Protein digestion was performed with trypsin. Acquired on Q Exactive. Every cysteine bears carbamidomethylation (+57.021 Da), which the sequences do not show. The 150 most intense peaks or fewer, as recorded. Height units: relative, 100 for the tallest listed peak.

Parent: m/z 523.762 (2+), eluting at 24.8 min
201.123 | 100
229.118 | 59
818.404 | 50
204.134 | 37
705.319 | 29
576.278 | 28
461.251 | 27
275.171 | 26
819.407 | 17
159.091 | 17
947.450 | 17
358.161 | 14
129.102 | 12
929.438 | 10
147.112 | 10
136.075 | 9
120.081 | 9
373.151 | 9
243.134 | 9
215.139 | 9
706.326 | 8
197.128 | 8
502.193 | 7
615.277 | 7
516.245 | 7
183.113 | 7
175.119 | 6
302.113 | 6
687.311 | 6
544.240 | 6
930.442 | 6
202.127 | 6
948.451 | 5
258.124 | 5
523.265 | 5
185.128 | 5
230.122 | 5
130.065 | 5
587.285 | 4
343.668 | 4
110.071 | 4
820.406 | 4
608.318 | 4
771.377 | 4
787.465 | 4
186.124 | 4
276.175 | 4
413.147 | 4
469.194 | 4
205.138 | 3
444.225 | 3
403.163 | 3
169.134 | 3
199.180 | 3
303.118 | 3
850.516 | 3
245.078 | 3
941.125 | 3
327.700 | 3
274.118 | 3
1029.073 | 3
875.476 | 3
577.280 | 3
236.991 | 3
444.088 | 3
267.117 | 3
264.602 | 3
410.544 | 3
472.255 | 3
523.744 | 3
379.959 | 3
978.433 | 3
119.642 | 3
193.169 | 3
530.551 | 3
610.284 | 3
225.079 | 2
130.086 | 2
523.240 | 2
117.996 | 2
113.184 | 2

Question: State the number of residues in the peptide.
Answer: A total of 9 residues.

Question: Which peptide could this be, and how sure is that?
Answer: VELEDWAGK - 99%

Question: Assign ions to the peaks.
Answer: 129.102 [y1-H2O]; 130.086 [y1-NH3]; 147.112 [y1]; 159.091 [imm(W)]; 186.124 [y2-H2O]; 201.123 [a2]; 202.127 [a2+i]; 204.134 [y2]; 205.138 [y2+i]; 215.139 [internal-EL-CO]; 229.118 [b2]; 230.122 [b2+i]; 243.134 [internal-EL]; 245.078 [internal-ED]; 258.124 [internal-WA]; 274.118 [internal-DW-CO]; 275.171 [y3]; 276.175 [y3+i]; 302.113 [internal-DW]; 358.161 [internal-LED]; 373.151 [internal-DWA]; 444.225 [y4-NH3]; 461.251 [y4]; 502.193 [internal-EDWA]; 544.240 [internal-LEDW]; 576.278 [y5]; 577.280 [y5+i]; 687.311 [y6-H2O]; 705.319 [y6]; 706.326 [y6+i]; 818.404 [y7]; 819.407 [y7+i]; 820.406 [y7+2i]; 929.438 [y8-H2O]; 930.442 [y8-H2O+i]; 947.450 [y8]; 948.451 [y8+i]

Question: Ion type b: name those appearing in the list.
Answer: b2.